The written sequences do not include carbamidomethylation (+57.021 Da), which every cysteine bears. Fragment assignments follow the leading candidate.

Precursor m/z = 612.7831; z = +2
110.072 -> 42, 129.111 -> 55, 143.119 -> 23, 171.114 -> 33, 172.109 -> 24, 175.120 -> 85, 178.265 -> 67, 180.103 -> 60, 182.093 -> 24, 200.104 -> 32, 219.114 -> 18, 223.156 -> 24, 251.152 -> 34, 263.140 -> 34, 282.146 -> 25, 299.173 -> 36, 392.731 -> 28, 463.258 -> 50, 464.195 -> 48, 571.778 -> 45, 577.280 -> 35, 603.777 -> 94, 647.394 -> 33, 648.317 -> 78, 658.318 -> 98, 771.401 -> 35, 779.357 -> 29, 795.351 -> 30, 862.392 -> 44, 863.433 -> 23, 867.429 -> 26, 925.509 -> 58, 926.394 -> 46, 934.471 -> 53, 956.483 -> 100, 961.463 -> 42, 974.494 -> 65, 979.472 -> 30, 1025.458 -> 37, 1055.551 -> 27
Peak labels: 172.109: a2 | 175.120: y1 | 182.093: b2-H2O | 200.104: b2 | 282.146: b3-NH3 | 299.173: b3 | 464.195: y3 | 577.280: y4 | 603.777: prec-H2O++ | 648.317: y5 | 795.351: y6 | 862.392: y7-CH4SO | 926.394: y7 | 961.463: y8-CH4SO | 1025.458: y8
Candidates:
1) QAVMM(ox)AICER - moderate, 75%
2) QAVM(ox)MAICER - very weak, 25%
Too few site-determining ions to place the modification firmly.
Source protein: Hypothetical conserved protein (RHE_CH03019, Q2K5V0)
Probably co-isolated: VAVGQLPEEQR (2+), giving 171.114: b2 | 658.318: y5 | 771.401: y6 | 956.483: y8 | 1055.551: y9

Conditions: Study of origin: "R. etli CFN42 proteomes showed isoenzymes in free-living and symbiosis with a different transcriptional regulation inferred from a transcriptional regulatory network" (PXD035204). The sample was sourced from Rhizobium etli CFN 42. The peptides come from proteins digested with trypsin. Precursors were fragmented using HCD; instrument: LTQ.